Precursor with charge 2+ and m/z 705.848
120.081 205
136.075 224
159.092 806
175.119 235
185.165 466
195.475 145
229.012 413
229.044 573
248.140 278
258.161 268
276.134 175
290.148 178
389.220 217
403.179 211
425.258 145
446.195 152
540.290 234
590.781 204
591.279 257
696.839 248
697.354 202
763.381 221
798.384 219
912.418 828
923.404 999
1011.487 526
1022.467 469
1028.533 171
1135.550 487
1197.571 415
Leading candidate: QFLVC(cam)SIC(cam)LDR
Match confidence: very high
Mods: carbamidomethylation on C5 and carbamidomethylation on C8
Chemical formula: C60H99N17O18S2
Theoretical neutral mass: 1409.6795 Da
Matched intensity: 37%
Backbone bonds with an ion: 6 of 10
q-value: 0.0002
Protein match: Tripartite motif-containing protein 3 (TRIM3, O75382)
Neutral mass: 1409.681 Da
Stretches of unproven order: Q1-F2, S6-L9
Interpreted peaks: 923.404 y7; 1135.550 y9; 1022.467 y8; 248.140 a2; 696.839 p-18(2+); 175.119 y1; 763.381 y6; 389.220 b3; 120.081 F immonium; 290.148 y2; 276.134 b2

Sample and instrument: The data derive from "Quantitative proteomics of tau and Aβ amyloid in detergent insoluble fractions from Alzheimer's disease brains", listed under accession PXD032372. The biological material was derived from Homo sapiens. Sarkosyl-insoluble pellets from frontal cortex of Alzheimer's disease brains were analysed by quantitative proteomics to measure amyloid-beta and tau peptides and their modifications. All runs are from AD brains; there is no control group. Digestion protease: trypsin. Fragmentation by HCD; spectra measured on Orbitrap Eclipse.